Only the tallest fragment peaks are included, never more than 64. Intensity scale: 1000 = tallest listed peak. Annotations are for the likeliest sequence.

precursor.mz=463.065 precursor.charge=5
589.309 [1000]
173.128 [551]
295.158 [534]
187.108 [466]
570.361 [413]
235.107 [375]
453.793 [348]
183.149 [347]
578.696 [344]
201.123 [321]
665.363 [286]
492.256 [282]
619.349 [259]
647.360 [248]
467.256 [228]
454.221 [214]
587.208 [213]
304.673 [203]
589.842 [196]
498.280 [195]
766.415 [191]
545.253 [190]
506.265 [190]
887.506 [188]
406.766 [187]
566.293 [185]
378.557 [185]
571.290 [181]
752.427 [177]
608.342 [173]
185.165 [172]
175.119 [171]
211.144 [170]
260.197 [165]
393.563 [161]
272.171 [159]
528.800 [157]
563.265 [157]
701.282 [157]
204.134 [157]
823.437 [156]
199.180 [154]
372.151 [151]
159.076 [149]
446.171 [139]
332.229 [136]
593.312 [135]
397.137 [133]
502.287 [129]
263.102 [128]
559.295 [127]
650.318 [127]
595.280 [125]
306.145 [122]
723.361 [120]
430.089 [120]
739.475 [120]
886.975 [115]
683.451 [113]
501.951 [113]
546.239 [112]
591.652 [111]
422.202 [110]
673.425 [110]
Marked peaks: 332.229 y2+ +K[Carbamidomethyl]K, 673.425 y5+ +DLL, 589.842 y9++, 393.563 y9+++, 647.360 y10++ +D, 752.427 y12++ +PI, 501.951 y12+++, 559.295 y14+++ +GD, 886.975 y15++ +P, 591.652 y15+++, 201.123 b2+ +LS, 173.128 a2+, 502.287 y12+++ M+1
Putative peptide: LSPIKPGDPIDYKDVDLLK[Carbamidomethyl]K
Assignment confidence: 0.20
Alternatives: LSPIKPGDPIDYKDVDLLKK[Carbamidomethyl] [0.20]
Same sequence; the site is what is uncertain.
Precursor neutral mass: 2310.289 Da

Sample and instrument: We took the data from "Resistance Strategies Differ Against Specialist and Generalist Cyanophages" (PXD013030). Conditions of this sample: organism: Synechococcus; treatment: cyanophage infection. The proteins underwent trypsin digestion. Acquired on Q Exactive with HCD.